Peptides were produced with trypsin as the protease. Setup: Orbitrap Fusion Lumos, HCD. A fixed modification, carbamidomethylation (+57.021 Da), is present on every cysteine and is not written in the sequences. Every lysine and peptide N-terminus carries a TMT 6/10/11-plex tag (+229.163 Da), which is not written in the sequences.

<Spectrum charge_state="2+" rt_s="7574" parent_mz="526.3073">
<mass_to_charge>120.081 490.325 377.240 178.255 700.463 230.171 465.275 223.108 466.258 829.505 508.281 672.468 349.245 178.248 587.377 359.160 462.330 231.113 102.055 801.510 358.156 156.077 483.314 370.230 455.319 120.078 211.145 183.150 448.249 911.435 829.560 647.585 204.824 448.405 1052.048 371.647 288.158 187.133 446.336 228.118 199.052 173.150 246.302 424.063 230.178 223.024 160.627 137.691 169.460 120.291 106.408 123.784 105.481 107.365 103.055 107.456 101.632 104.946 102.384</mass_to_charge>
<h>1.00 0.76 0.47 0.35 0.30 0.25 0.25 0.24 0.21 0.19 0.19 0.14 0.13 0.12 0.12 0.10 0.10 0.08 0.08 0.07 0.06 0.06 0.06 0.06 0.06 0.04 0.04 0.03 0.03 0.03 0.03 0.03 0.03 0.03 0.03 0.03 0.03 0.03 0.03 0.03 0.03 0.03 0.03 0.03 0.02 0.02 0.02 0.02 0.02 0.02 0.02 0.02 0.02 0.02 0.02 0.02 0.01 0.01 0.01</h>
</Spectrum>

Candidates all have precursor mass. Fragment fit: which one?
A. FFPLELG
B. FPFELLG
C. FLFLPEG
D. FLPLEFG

D fits best.

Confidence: 90%
Interpreted peaks: 102.055: imm. E, 120.081: imm. F, 183.150: internal LP-CO, 211.145: internal LP, 223.108: y2, 230.171: whole tag, 349.245: a1, 377.240: b1, 462.330: a2, 490.325: b2, 587.377: b3, 672.468: a4, 700.463: b4, 801.510: a5, 829.505: b5